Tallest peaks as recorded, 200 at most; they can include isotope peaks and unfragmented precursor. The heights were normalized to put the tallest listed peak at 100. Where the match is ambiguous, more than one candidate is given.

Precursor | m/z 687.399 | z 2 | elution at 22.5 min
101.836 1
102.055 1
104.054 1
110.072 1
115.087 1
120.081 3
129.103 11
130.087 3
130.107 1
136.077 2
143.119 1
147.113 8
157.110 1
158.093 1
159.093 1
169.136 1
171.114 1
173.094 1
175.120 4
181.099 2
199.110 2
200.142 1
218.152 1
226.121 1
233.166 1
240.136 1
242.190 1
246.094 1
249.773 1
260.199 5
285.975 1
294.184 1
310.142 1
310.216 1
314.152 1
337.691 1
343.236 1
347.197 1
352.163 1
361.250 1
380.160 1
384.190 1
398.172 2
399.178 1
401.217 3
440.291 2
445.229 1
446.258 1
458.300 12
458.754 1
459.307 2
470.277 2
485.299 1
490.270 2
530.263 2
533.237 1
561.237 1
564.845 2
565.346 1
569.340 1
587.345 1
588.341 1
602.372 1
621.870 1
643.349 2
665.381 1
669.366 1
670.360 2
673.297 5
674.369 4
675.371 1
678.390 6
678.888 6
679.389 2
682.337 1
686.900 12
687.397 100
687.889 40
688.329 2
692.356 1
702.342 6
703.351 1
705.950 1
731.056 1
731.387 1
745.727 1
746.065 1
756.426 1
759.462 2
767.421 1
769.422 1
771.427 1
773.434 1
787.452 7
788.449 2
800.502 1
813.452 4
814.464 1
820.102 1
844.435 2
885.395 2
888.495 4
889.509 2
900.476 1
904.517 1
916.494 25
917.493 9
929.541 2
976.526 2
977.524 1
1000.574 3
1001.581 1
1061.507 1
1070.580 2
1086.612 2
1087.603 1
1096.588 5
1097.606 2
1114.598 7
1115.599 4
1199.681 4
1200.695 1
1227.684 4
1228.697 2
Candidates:
* RIAEGFIEPTLK, 99%
PTMs: none
Elemental formula: C63H104N16O18
Calculated monoisotopic mass: 1372.7715 Da
Explained intensity: 61%
Cleavages seen: 7 of 11
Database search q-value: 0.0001
Source protein: HI0933 protein (DEACI_2484, A0A8S0W406)
Protein's organism: Acididesulfobacillus acetoxydans
Order not fixed by the main ion series: R1-E4, G5-F6
Annotated peaks: 102.06 immonium E, 120.08 immonium F, 129.10 y1-H2O, 130.09 y1-NH3, 130.11 y1-H2O M+1, 147.11 y1, 171.11 int(PT-CO), 181.10 int(PT-H2O), 199.11 int(PT), 242.19 y2-H2O, 260.20 y2, 337.69 b6 2+, 343.24 y3-H2O, 361.25 y3, 440.29 y4-H2O, 458.30 y4, 458.75 b8 2+, 459.31 y4 M+1, 470.28 b4, 569.34 y5-H2O, 587.35 y5, 674.37 b6, 675.37 b6 M+1, 678.39 p-H2O 2+, 678.89 p-H2O 2+ M+1, 679.39 p-H2O 2+ M+2, 687.40 p 2+, 759.46 a7, 787.45 b7, 788.45 b7 M+1, 888.50 a8, 904.52 y8, 916.49 b8, 917.49 b8 M+1, 1096.59 b10-H2O, 1114.60 b10, 1115.60 b10 M+1, 1199.68 y11-H2O, 1227.68 b11, 1228.70 b11 M+1
Probable second peptide in the scan: MNKAELVAAVAEK/2 at m/z 687.38, with 246.09 b2, 347.20 y3, 445.23 b4, 588.34 y6, 929.54 y9, 1000.57 y10

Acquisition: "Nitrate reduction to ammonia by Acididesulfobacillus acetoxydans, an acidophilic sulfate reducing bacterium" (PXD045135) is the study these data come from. Sample species: Acididesulfobacillus acetoxydans. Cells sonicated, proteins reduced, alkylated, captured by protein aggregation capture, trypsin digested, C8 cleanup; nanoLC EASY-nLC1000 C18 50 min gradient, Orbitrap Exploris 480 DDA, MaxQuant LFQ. Recorded for this sample: strain: DSM 29876; material: cells; medium: anoxic basal medium with glycerol and yeast extract; time: mid-exponential phase; treatment: sulfate as electron acceptor (20 mM sulfate). Proteins were cut into peptides with trypsin. MS2 spectra: HCD, acquired on Orbitrap Exploris 480.